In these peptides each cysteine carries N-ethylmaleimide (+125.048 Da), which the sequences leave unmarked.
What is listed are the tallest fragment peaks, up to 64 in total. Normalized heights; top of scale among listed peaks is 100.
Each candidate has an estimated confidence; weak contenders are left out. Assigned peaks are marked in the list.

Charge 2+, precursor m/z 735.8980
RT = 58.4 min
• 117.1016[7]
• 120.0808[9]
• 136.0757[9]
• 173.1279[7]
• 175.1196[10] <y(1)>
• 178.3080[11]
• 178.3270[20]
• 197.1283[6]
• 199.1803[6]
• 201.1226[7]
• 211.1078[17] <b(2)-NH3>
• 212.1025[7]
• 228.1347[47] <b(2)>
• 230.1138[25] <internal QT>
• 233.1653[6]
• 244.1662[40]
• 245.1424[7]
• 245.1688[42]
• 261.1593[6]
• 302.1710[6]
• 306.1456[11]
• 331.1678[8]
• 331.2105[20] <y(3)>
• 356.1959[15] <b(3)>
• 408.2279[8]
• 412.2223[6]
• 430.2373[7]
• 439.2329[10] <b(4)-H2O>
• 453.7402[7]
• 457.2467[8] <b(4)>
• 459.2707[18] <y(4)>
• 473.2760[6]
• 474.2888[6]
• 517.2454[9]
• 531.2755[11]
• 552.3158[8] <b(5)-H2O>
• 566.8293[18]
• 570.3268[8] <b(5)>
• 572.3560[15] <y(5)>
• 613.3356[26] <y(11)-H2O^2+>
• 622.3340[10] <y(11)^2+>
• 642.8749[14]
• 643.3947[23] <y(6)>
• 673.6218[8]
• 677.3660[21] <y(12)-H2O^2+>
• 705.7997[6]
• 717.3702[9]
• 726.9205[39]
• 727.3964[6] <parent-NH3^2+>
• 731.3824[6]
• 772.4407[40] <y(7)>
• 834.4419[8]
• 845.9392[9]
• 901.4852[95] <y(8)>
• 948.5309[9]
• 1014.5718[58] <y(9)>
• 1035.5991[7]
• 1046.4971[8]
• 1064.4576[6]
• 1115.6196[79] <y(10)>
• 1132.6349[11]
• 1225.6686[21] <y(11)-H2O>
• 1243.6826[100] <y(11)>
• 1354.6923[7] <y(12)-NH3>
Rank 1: VQQTIEEALQGVR
Confidence: 0.99
Mods: none
Calculated monoisotopic mass: 1469.7838 Da
Explained intensity: 61%
Cleavages seen: 10 of 12
Observed mass: 1469.781 Da

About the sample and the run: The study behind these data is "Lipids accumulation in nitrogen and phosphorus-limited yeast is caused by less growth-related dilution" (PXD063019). Species in the dataset: Yarrowia lipolytica and Rhodotorula toruloides. Recorded for this sample: strain: IFO0880; material: cells; method: label-free data-dependent acquisition, Orbitrap Fusion Lumos. The proteins underwent trypsin digestion. Fragmentation method: HCD.